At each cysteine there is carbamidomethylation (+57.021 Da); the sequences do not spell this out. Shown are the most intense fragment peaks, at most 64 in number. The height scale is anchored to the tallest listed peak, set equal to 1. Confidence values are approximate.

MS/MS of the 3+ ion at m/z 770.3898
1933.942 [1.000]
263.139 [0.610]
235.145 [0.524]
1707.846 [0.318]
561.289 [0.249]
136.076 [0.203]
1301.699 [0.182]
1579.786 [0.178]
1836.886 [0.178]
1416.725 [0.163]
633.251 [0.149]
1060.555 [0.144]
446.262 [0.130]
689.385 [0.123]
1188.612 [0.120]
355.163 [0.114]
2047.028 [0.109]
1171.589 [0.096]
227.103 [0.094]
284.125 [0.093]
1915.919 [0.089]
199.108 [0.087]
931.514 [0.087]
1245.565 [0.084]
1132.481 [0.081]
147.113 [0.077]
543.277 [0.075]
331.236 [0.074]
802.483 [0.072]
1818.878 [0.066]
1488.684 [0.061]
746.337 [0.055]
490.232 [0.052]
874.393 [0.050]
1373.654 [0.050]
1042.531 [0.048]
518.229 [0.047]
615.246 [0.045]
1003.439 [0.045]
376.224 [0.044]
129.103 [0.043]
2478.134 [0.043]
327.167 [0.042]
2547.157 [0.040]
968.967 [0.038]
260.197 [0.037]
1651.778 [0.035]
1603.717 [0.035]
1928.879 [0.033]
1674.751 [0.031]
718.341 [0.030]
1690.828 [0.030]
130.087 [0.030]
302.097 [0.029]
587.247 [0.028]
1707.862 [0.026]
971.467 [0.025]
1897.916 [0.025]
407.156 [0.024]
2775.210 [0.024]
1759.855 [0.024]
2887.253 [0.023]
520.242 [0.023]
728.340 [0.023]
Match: VYLPEGAYDLQEEIKN[+0.9840]DAIK 0.99
Mods: deamidation on N16 | Chemical formula: C104H161N23O36 | Calculated mass: 2308.1475 Da | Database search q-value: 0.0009 | Source protein: Antichymotrypsin-2-like isoform X1 (LOC113492637, A0A7E5VCJ0) | Protein's organism: Trichoplusia ni | Observed mass: 2308.148 Da | Residues the ladder does not order: V1-Y2, G6-A7, E13-I14
Peak assignments:
1933.942 [1.000] <y17>
263.139 [0.610] <b2>
235.145 [0.524] <a2>
1707.846 [0.318] <y15>
561.289 [0.249] <y5>
136.076 [0.203] <Y immonium>
1301.699 [0.182] <y11>
1579.786 [0.178] <y13>
1836.886 [0.178] <y16>
1416.725 [0.163] <y12>
633.251 [0.149] <internal-PEGAYD>
1060.555 [0.144] <y9>
446.262 [0.130] <y4>
689.385 [0.123] <y6>
1188.612 [0.120] <y10>
355.163 [0.114] <internal-PEGA>
2047.028 [0.109] <y18>
1171.589 [0.096] <y10-NH3>
227.103 [0.094] <internal-PE>
284.125 [0.093] <internal-PEG>
1915.919 [0.089] <y17-H2O>
199.108 [0.087] <internal-PE-CO>
931.514 [0.087] <y8>
1245.565 [0.084] <unknown>
1132.481 [0.081] <unknown>
147.113 [0.077] <y1>
543.277 [0.075] <y5-H2O>
331.236 [0.074] <y3>
802.483 [0.072] <unknown>
1818.878 [0.066] <y16-H2O>
1488.684 [0.061] <unknown>
746.337 [0.055] <unknown>
490.232 [0.052] <unknown>
874.393 [0.050] <unknown>
1373.654 [0.050] <unknown>
1042.531 [0.048] <unknown>
518.229 [0.047] <internal-PEGAY>
615.246 [0.045] <unknown>
1003.439 [0.045] <unknown>
376.224 [0.044] <b3>
129.103 [0.043] <y1-H2O>
2478.134 [0.043] <unknown>
327.167 [0.042] <unknown>
2547.157 [0.040] <unknown>
968.967 [0.038] <unknown>
260.197 [0.037] <y2>
1651.778 [0.035] <unknown>
1603.717 [0.035] <unknown>
1928.879 [0.033] <unknown>
1674.751 [0.031] <unknown>
718.341 [0.030] <unknown>
1690.828 [0.030] <y15-NH3>
130.087 [0.030] <y1-NH3>
302.097 [0.029] <internal-N[+0.9840]DA>
587.247 [0.028] <unknown>
1707.862 [0.026] <unknown>
971.467 [0.025] <unknown>
1897.916 [0.025] <unknown>
407.156 [0.024] <internal-GAYD>
2775.210 [0.024] <unknown>
1759.855 [0.024] <unknown>
2887.253 [0.023] <unknown>
520.242 [0.023] <internal-YDLQ>
728.340 [0.023] <unknown>

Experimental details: Organisms in this study: Spodoptera frugiperda and Trichoplusia ni. Sample conditions: strain: High Five; material: cells; extract: tryptic peptides, high pH reversed-phase prefractionated; method: MaxQuant Andromeda peak list, HCD FTMS. The sample was digested using trypsin. The peak lists were processed by MaxQuant, which moves fragments of known charge to their 1+ m/z.